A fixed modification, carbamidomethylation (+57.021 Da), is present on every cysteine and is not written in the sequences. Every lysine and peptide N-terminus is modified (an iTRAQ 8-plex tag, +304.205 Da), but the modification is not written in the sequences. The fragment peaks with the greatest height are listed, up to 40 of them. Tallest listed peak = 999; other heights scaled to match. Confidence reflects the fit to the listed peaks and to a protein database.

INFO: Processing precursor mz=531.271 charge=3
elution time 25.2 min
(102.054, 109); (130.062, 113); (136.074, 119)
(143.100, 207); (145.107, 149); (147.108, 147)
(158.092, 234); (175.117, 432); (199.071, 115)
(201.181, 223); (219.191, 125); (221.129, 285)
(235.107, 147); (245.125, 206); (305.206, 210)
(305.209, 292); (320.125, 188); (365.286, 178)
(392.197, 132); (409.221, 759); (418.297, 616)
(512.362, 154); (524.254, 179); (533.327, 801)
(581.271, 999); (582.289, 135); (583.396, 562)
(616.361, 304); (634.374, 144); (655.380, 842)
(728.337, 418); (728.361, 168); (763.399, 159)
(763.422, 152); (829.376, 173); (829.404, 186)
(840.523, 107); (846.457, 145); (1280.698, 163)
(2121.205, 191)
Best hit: IDTETFGDFSR
Confidence in the match: 99%
Alternatives: none close
Matched intensity: 55%
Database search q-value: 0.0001
Observed mass: 1590.791 Da
Order not shown by the fragments: F9-S10
Fragment matches:
(102.054, 109) [unknown]; (130.062, 113) [unknown]; (136.074, 119) [unknown]
(143.100, 207) [unknown]; (145.107, 149) [unknown]; (147.108, 147) [unknown]
(158.092, 234) [y1-NH3]; (175.117, 432) [y1]; (199.071, 115) [unknown]
(201.181, 223) [unknown]; (219.191, 125) [unknown]; (221.129, 285) [unknown]
(235.107, 147) [int. FS]; (245.125, 206) [y2-NH3]; (305.206, 210) [unknown]
(305.209, 292) [unknown]; (320.125, 188) [int. FGD]; (365.286, 178) [unknown]
(392.197, 132) [y3-NH3]; (409.221, 759) [y3]; (418.297, 616) [b1]
(512.362, 154) [unknown]; (524.254, 179) [y4]; (533.327, 801) [b2]
(581.271, 999) [y5]; (582.289, 135) [unknown]; (583.396, 562) [unknown]
(616.361, 304) [b3-H2O]; (634.374, 144) [b3]; (655.380, 842) [unknown]
(728.337, 418) [y6]; (728.361, 168) [unknown]; (763.399, 159) [unknown]
(763.422, 152) [b4]; (829.376, 173) [y7]; (829.404, 186) [unknown]
(840.523, 107) [unknown]; (846.457, 145) [b5-H2O]; (1280.698, 163) [unknown]
(2121.205, 191) [unknown]

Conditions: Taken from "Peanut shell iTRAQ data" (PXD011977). The biological material was derived from Arachis hypogaea. Sample details: run type: fraction series; material: shell; extract: high-pH reversed-phase peptide fraction; itraq channels: mixed treatment conditions. Proteins were proteolysed with trypsin. Tandem mass spectra were obtained on TripleTOF 5600.